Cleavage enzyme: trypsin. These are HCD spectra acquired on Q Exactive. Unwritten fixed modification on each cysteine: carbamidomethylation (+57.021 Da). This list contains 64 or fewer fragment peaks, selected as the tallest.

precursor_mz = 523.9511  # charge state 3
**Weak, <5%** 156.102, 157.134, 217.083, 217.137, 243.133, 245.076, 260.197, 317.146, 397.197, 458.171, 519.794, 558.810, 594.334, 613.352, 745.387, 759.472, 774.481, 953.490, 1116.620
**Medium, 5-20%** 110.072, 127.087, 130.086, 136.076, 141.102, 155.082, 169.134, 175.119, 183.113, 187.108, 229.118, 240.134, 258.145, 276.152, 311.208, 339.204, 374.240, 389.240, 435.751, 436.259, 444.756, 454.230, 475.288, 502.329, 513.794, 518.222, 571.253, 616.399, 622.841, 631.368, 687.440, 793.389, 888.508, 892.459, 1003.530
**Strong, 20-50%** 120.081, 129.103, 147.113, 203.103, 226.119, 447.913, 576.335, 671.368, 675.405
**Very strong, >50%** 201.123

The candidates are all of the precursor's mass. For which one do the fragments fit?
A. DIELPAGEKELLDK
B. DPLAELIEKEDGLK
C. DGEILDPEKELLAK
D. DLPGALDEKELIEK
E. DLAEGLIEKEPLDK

D = DLPGALDEKELIEK. Count of matched b and y ions: 4 for A, 3 for B, 1 for C, 16 for D and 3 for E.

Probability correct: 0.99
Matched peaks: 127.087 -> internal PG-28, 129.103 -> y1-18, 130.086 -> y1-17, 147.113 -> y1, 155.082 -> internal PG, 201.123 -> a2, 217.083 -> internal DE-28, 226.119 -> internal PGA, 229.118 -> b2, 243.133 -> internal EL, 245.076 -> internal DE, 258.145 -> y2-18, 276.152 -> y2, 339.204 -> internal LPGA, 389.240 -> y3, 435.751 -> y7-18(2+), 444.756 -> y7(2+), 447.913 -> y12(3+), 454.230 -> b5, 502.329 -> y4, 558.810 -> y9(2+), 594.334 -> y10(2+), 613.352 -> y5-18, 622.841 -> y11(2+), 631.368 -> y5, 671.368 -> y12(2+), 759.472 -> y6, 888.508 -> y7, 1003.530 -> y8, 1116.620 -> y9
Probably mixed in: FKGPFTDVVTTNLK, charge 3, m/z 522.96; its peaks: 260.197 -> y2, 374.240 -> y3, 475.288 -> y4, 576.335 -> y5, 675.405 -> y6, 793.389 -> b7, 892.459 -> b8